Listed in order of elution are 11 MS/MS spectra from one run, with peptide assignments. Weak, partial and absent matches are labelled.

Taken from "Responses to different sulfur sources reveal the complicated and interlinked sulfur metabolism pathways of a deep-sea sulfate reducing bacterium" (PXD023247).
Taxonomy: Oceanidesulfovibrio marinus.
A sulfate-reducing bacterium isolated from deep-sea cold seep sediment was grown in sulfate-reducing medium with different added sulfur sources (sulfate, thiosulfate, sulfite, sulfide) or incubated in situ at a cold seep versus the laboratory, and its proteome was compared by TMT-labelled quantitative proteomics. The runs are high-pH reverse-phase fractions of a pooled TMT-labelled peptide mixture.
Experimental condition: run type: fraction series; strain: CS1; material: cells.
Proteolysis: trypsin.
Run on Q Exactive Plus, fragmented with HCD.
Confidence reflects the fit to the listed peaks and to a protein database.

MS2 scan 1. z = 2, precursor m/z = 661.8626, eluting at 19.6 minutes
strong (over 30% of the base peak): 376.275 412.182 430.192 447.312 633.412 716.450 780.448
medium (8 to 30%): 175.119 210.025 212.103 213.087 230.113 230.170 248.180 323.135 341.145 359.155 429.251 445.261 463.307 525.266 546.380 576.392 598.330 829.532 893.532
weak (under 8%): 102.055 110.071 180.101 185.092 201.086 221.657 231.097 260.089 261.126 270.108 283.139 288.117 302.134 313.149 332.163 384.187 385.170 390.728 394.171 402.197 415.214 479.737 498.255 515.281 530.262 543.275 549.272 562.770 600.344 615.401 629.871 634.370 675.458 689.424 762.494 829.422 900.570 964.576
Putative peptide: AGTEAIM[Oxidation]SVAK[TMT6plex] - 99%
Annotated peaks:
ion	m/z
y2	447.31
y4	633.41
y1	376.28
y5	780.45
y5-CH4SO	716.45
b5-H2O	412.18
b5	430.19
y3	546.38
b4-H2O	341.15
intact tag	230.17
y6-CH4SO	829.53
y6	893.53
b6-H2O	525.27
b3-H2O	212.10
b3	230.11
b4	359.16
int TE-H2O	213.09
int TEA	302.13
y7	964.58
y7-CH4SO	900.57
b6	543.28
int TE	231.10
int EA	201.09
a6	515.28
y4-H2O	615.40
int AIM[Oxidation]	332.16
int GTE-H2O	270.11
a5	402.20
y5++	390.73
Imm-E	102.06
int IM[Oxidation]	261.13
int GTE	288.12

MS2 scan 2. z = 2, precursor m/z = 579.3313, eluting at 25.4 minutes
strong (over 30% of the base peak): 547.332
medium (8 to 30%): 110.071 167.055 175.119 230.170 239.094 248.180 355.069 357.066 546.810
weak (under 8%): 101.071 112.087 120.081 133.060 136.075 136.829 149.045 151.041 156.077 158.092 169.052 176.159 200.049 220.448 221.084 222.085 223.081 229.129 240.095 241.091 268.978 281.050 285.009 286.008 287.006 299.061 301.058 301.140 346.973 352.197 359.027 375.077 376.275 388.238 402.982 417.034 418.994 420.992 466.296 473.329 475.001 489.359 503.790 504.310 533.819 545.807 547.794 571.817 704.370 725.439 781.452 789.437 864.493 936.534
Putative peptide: [TMT6plex]-M[Oxidation]EILGPPR - 50%
Annotated peaks:
ion	m/z
prec-CH4SO++	547.33
y1	175.12
intact tag	230.17
b5	789.44
b5-CH4SO	725.44
y3-NH3	352.20
y1-NH3	158.09
Imm-R-NH3	112.09
y7	781.45

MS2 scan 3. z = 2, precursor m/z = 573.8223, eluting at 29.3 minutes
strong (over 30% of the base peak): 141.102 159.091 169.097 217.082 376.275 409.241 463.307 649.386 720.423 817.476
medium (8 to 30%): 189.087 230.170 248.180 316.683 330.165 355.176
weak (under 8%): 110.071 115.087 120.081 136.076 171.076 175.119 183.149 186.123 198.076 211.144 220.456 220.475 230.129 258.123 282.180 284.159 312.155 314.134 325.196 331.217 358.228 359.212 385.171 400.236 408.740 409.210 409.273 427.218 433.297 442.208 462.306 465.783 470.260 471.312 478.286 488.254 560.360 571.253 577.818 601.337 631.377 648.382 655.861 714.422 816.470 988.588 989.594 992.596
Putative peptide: TDIPAWSK[TMT6plex] - 99%
Annotated peaks:
ion	m/z
y3	649.39
y2	463.31
y5++	409.24
int PA	169.10
y5	817.48
int PA-CO	141.10
b2	217.08
y4	720.42
y1	376.28
Imm-W	159.09
intact tag	230.17
int PAW	355.18
b3	330.17
a2	189.09
y6++	465.78
int PAWS	442.21
int IP	211.14
y5-H2O++	400.24
y3-H2O	631.38
b4	427.22
b4-H2O	409.21
b3-H2O	312.16
int IP-CO	183.15
int IPA	282.18
int AW	258.12
int AW-CO	230.13

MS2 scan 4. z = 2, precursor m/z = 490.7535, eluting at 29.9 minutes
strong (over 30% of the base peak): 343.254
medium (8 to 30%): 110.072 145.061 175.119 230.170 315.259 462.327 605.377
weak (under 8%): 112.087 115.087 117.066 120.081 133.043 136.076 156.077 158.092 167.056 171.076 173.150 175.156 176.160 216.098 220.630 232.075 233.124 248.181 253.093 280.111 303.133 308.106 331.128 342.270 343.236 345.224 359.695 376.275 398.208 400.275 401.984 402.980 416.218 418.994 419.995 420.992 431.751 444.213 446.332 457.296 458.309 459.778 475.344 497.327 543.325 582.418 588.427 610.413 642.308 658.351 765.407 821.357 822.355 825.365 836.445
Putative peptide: SGAC[Carbamidomethyl]FLGLR - 99%
Annotated peaks:
ion	m/z
y1	175.12
b2	145.06
y5	605.38
y3	345.22
y4	458.31
y6	765.41
Imm-C(cam)	133.04
y1-NH3	158.09
Imm-F	120.08
b3	216.10
a2	117.07
y7	836.45
Imm-R-NH3	112.09

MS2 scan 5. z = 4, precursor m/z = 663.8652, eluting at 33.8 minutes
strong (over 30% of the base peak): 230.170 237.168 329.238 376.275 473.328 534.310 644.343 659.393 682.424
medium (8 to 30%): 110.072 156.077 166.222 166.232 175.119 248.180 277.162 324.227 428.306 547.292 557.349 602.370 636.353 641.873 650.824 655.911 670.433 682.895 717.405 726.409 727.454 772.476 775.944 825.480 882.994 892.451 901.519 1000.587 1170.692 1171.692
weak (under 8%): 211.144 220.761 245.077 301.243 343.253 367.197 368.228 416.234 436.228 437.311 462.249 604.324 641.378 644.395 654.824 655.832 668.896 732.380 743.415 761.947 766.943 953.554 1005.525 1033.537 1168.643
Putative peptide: [TMT6plex]-TTN[Deamidated]YK[TMT6plex]PSISVVDEDGNPK[TMT6plex] - 95%
Annotated peaks:
ion	m/z
y2	473.33
y2++	237.17
intact tag	230.17
b5++	534.31
y1	376.28
b10++	775.94
b9++	726.41
b3	547.29
b9-H2O++	717.41
b8++	682.90
b11++	825.48
b12++	882.99
int N[Deamidated]YK[TMT6plex]	636.35
y4	644.40
b10-H2O++	766.94
b15++	1033.54

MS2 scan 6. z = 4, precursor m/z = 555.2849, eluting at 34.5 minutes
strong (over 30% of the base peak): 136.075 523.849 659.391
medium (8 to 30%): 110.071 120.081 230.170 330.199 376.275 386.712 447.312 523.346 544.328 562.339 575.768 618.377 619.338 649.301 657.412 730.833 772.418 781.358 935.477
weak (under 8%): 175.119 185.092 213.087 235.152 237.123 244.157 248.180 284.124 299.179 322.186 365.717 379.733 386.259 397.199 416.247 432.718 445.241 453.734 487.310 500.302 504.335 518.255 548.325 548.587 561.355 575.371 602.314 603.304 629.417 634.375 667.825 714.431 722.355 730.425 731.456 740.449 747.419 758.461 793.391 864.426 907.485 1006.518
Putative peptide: not identified

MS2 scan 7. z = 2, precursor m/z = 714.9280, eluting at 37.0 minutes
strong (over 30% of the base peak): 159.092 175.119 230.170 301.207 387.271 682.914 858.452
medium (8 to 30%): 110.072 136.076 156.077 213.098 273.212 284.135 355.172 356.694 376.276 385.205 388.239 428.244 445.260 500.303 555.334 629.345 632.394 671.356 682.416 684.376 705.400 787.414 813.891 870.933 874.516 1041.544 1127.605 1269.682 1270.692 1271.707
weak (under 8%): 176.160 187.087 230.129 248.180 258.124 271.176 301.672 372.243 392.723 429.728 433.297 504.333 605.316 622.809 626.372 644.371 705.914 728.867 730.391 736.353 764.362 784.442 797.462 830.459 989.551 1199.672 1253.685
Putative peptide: [TMT6plex]-PLDELGAAGK[TMT6plex] - 90%
Annotated peaks:
ion	m/z
intact tag	230.17
b3	555.33
y1	376.28
y5	632.39
y7	874.52
b4	684.38
prec-H2O++	705.91
y2	433.30
y8	989.55
b5	797.46
y3	504.33

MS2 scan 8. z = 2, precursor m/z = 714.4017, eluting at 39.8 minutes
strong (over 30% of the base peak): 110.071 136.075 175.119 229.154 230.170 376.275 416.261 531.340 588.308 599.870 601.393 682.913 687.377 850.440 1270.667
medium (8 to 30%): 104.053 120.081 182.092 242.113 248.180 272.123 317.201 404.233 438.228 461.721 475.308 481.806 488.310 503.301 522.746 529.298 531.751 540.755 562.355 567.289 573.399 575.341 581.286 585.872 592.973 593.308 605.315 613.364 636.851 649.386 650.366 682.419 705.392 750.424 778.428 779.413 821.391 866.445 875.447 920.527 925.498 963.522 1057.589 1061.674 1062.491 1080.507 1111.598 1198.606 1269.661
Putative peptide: [TMT6plex]-SSVFESWK[TMT6plex] - 99%
Annotated peaks:
ion	m/z
intact tag	230.17
y1	376.28
y3	649.39
prec-H2O++	705.39
b5	779.41
b3	503.30
y5	925.50
b2	404.23
b1	317.20
y4	778.43
b4	650.37
y2	562.36
b6	866.45
y7	1111.60
Imm-F	120.08
a3	475.31

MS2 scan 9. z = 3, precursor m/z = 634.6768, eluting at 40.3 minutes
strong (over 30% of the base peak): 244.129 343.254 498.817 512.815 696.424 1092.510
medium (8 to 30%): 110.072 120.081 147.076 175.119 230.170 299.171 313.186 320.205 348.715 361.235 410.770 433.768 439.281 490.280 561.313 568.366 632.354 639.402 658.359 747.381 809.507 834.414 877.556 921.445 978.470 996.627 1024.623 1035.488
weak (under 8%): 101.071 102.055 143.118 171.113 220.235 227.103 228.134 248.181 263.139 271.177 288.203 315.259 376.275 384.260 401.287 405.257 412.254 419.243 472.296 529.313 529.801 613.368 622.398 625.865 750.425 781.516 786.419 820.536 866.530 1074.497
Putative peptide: [TMT6plex]-IPAGAGLGGGSSDAAAMLR with an M+1 precursor - 99%
Annotated peaks:
ion	m/z
b6	696.42
b1	343.25
y12	1092.51
y6	632.35
b4	568.37
y1	175.12
y8	834.41
intact tag	230.17
b5	639.40
y5	561.31
y11	1035.49
b7	809.51
y7	747.38
y4	490.28
int GAGL	299.17
y10	978.47
y9	921.45
y3	419.24
b8	866.53
a1	315.26
int GL-CO	143.12
y2	288.20
y2-NH3	271.18
int GLG	228.13
int GL	171.11
y12-H2O	1074.50
a7	781.52

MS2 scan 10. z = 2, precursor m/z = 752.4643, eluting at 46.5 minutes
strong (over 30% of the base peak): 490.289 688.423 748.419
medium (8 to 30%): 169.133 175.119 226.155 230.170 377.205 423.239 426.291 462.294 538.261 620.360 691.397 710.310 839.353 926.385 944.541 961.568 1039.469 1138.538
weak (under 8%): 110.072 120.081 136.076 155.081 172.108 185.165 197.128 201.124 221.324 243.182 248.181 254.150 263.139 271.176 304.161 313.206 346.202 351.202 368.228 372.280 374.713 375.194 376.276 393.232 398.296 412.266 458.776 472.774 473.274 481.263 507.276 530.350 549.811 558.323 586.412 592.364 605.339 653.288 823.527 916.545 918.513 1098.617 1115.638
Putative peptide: unidentified

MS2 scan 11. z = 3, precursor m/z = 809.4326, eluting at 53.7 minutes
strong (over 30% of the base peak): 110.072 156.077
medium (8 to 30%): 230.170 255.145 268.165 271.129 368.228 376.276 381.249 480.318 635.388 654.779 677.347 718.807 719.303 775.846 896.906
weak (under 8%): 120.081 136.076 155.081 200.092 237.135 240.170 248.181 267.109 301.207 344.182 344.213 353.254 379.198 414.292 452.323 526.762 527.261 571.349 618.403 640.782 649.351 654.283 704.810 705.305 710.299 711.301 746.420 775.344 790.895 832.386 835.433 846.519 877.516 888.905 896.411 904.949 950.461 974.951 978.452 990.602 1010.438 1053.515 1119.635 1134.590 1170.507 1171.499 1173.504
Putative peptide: [TMT6plex]-ALITAMGAGIGEEDLDLEK[TMT6plex] + a sodium ion in place of a proton (+21.982 Da) (site open) - 25%
Annotated peaks:
ion	m/z
intact tag	230.17
y1	376.28
y3	618.40
b1	301.21
y5	846.52
b2	414.29
y16++	950.46